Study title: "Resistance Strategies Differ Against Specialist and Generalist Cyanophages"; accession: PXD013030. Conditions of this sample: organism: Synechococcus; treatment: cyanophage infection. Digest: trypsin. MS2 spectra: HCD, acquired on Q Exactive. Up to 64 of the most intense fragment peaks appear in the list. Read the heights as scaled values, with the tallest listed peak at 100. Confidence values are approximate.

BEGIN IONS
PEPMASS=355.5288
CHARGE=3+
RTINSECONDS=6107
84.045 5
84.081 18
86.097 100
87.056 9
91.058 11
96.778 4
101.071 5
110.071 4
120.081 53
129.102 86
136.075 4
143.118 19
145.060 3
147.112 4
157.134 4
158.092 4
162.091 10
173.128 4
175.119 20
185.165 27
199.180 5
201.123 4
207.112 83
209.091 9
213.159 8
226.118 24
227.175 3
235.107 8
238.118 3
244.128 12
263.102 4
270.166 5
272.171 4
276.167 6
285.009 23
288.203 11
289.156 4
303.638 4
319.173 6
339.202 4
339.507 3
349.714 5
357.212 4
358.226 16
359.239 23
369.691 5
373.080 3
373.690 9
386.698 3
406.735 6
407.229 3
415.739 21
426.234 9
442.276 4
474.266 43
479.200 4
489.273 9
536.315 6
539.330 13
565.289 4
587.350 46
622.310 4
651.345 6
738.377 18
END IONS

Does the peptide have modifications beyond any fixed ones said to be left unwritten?
The answer is no.

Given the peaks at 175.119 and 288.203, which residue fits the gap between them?
The match is leucine or isoleucine (L/I): gap 113.084, residue mass 113.084.

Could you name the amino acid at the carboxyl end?
Arginine [R].

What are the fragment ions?
84.081 -> immonium K-17, 86.097 -> immonium L/I, 120.081 -> immonium F, 158.092 -> y_1-17, 175.119 -> y_1, 207.112 -> a_2, 235.107 -> b_2, 244.128 -> int(DK), 263.102 -> int(FD), 288.203 -> y_2, 349.714 -> y_6-17(2+), 357.212 -> int(DKI), 358.226 -> y_6(2+), 359.239 -> y_3, 406.735 -> y_7-18(2+), 407.229 -> y_7-17(2+), 415.739 -> y_7(2+), 474.266 -> y_4, 489.273 -> y_8(2+), 587.350 -> y_5

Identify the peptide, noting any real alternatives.
#1 SFDKIDAIR (confidence 0.99)

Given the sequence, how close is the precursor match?
The theoretical m/z is 355.5293, which gives an error of -1.5 ppm.

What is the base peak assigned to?
At m/z 86.097: immonium L/I, corresponding to the immonium ion of leucine or isoleucine.

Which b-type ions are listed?
b2.

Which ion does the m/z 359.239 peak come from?
m/z 359.239, ion y_3, the last 3 residues (AIR), charge 1+.